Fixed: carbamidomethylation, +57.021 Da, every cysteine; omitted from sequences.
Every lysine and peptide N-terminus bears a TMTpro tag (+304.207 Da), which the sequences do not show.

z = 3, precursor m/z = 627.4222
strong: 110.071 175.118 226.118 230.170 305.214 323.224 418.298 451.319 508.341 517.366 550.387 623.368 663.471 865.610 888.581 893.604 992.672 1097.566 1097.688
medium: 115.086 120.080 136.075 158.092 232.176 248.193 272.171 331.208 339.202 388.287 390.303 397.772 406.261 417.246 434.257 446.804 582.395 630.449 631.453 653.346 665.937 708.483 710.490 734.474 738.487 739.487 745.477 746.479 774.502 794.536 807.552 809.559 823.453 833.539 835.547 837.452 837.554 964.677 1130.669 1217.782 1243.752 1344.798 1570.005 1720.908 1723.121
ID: KGVVPQLVK (near certain)
Formula: C69[13C]21H157N15[15N]6O20 | Calculated monoisotopic mass: 1879.2440 Da | Error: +0.4 ppm | Intensity explained: 36% | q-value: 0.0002 | From protein: Importin subunit alpha-1 (Kpna2, P52293) | Residues whose order the peaks leave open: K1-G2, P5-Q6
Peak identities:
y1 451.32
y2 550.39
y3 663.47
y5 888.58
b2 794.54
b2++ 397.77
b3 893.60
b4 992.67
b6 1217.78
b7++ 665.94
y4-NH3 774.50
a3 865.61
a4 964.68
int PQL 339.20
tag ion 305.21

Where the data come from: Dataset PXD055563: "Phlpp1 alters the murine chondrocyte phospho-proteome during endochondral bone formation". Biological source: Mus musculus. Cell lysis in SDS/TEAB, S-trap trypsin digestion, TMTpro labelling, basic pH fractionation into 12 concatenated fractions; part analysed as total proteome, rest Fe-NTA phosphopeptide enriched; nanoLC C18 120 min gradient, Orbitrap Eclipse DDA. Conditions of this sample: material: chondrocytes; extract: total protein (unenriched); fraction: 01. The protease used was trypsin.